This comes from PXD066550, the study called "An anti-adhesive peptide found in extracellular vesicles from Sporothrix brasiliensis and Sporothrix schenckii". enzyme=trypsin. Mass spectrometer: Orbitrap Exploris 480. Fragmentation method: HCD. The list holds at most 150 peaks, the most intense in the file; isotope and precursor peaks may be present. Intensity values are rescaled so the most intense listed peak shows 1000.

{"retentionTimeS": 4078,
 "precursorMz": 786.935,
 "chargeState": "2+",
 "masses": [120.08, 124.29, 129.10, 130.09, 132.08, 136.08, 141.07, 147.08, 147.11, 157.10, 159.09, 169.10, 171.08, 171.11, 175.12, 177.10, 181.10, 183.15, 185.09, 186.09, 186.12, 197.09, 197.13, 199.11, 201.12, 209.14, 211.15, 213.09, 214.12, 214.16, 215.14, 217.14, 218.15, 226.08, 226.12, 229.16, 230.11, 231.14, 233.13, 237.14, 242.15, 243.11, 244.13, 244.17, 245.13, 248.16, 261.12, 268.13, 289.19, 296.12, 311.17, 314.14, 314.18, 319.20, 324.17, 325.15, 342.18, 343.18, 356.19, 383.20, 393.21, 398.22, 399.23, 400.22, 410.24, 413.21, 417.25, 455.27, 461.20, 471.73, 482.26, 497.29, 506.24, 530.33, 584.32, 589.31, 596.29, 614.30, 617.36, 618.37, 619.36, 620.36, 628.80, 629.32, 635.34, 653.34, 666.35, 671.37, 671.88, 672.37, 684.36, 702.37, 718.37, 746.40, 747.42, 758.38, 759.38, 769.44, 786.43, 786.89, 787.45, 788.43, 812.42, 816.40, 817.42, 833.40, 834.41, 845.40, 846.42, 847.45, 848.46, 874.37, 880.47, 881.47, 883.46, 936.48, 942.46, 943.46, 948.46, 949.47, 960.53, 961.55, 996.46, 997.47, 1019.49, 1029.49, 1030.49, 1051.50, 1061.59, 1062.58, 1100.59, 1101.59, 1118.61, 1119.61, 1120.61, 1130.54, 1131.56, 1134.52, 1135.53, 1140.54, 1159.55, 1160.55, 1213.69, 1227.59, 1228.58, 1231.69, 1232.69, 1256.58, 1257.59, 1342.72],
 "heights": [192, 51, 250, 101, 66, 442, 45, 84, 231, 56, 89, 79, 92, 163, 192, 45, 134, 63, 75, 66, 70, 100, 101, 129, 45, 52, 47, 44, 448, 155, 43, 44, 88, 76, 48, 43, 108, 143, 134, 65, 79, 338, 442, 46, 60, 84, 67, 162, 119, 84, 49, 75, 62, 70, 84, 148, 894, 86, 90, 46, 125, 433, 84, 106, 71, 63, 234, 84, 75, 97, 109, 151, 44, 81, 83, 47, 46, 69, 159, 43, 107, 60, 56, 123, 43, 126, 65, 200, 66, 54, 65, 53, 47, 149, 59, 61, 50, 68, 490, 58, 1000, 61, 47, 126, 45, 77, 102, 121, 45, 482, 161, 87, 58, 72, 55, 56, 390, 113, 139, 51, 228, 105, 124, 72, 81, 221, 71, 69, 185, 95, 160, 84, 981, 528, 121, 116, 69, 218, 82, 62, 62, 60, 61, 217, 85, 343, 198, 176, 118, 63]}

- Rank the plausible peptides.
  VNQIGTLTESIQAAK, high, 99%

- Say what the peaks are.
  129.10: y1-H2O+; 130.09: y1-NH3+; 147.11: y1+; 186.12: a2+; 197.09: b2-NH3+; 201.12: y2-NH3+; 214.12: b2+; 218.15: y2+; 289.19: y3+; 314.18: a3+; 324.17: b3-H2O+; 325.15: b3-NH3+; 342.18: b3+; 343.18: b3+ iso1; 356.19: int(NQI); 399.23: y4-H2O+; 400.22: y4-NH3+; 417.25: y4+; 455.27: b4+; 530.33: y5+; 617.36: y6+; 618.37: y6+ iso1; 671.37: y13-H2O++; 746.40: y7+; 847.45: y8+; 848.46: y8+ iso1; 960.53: y9+; 1061.59: y10+; 1100.59: y11-H2O+; 1101.59: y11-H2O+ iso1; 1118.61: y11+; 1119.61: y11+ iso1; 1120.61: y11+ iso2; 1213.69: y12-H2O+; 1231.69: y12+; 1232.69: y12+ iso1; 1342.72: y13-NH3+

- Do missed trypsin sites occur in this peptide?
  No missed cleavages.

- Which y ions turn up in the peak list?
  y1, y2, y3, y4, y5, y6, y7, y8, y9, y10, y11 and y12.

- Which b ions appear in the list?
  b2, b3 and b4.

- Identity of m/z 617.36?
  m/z 617.36 is identified as y6+, representing the last 6 residues (SIQAAK), charge 1+.